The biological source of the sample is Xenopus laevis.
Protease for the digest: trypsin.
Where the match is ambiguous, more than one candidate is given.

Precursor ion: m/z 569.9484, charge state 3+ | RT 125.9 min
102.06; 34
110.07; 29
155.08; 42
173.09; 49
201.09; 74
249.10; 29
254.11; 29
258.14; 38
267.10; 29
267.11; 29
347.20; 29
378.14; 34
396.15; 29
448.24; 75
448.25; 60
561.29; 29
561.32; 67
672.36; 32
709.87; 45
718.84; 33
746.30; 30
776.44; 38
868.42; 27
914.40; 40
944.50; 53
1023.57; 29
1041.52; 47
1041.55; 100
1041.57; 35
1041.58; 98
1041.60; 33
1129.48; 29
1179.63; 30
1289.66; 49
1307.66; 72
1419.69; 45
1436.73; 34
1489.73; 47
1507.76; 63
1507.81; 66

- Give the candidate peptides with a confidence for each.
  EAAEEHPPASQLTAEK, probability 0.99

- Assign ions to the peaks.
  a1 102.06; imm H 110.07; a2 173.09; b2 201.09; b3-H2O 254.11; y2-H2O 258.14; y3 347.20; int. EEH-H2O 378.14; int. EEH 396.15; y4 448.24; y5 561.32; y6-NH3 672.36; y13-H2O++ 709.87; y13++ 718.84; b7-H2O 746.30; y7 776.44; b9-H2O 914.40; y9 944.50; y10-H2O 1023.57; y10 1041.55; b11-H2O 1129.48; y12-H2O 1289.66; y12 1307.66; y13-NH3 1419.69; y13 1436.73; y14-H2O 1489.73; y14 1507.76

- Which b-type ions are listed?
  b2.

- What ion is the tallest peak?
  The ion y10 gives the peak at m/z 1041.55; it corresponds to the last 10 residues (PPASQLTAEK), charge 1+.

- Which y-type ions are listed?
  y3, y4, y5, y7, y9, y10, y12, y13 and y14.

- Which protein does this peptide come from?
  MGC86492 protein (XB5768883.L, Q66IN5), residues 197 to 212.